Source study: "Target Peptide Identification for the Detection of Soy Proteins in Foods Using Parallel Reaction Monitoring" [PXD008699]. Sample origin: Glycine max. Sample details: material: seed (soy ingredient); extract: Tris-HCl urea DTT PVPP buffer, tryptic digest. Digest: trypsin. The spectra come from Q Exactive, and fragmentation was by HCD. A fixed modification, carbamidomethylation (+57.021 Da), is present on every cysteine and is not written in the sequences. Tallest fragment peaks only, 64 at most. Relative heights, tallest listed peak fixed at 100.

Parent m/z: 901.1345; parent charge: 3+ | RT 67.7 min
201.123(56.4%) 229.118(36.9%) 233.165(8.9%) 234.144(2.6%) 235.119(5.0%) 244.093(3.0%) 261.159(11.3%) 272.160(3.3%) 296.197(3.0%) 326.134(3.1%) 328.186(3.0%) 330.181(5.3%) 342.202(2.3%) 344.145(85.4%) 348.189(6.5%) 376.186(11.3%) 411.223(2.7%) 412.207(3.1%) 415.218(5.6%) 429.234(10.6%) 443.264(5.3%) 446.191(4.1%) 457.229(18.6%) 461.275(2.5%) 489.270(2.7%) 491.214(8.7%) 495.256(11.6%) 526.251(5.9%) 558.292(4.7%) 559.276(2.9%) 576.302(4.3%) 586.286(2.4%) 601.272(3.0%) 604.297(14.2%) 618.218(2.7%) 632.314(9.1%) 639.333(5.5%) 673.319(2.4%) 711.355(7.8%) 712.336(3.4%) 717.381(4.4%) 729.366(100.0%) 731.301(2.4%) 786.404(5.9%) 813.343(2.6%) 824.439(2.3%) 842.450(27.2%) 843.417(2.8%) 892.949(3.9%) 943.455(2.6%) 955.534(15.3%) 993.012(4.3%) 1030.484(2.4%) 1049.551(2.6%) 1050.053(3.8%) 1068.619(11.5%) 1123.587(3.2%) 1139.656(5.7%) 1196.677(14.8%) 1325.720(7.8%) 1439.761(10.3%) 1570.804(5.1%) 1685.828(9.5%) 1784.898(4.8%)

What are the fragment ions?
201.123 -> a2, 229.118 -> b2, 233.165 -> int IF-CO, 234.144 -> y2, 235.119 -> int PH, 244.093 -> int NE, 261.159 -> int IF, 326.134 -> b3-H2O, 328.186 -> int IVD, 330.181 -> y3-H2O, 342.202 -> int LDI, 344.145 -> b3, 348.189 -> y3, 376.186 -> int DIF, 415.218 -> int SIVD, 429.234 -> a4, 457.229 -> b4, 461.275 -> int IFLS, 489.270 -> int LDIF, 495.256 -> y4, 576.302 -> a5, 586.286 -> b5-H2O, 604.297 -> b5, 632.314 -> y5, 711.355 -> y6-H2O, 712.336 -> y6-NH3, 717.381 -> b6, 729.366 -> y6, 786.404 -> b7-H2O, 824.439 -> y7-H2O, 842.450 -> y7, 843.417 -> y15^2, 892.949 -> y16^2, 955.534 -> y8, 993.012 -> y18^2, 1049.551 -> y19^2, 1050.053 -> y19^2 iso1, 1068.619 -> y9, 1139.656 -> y10, 1196.677 -> y11, 1325.720 -> y12, 1439.761 -> y13, 1570.804 -> y14, 1685.828 -> y15, 1784.898 -> y16

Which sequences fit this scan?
{"DLDIFLSIVDMNEGALLLPHFNSK": "99%"}

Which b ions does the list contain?
b2, b3, b4, b5 and b6.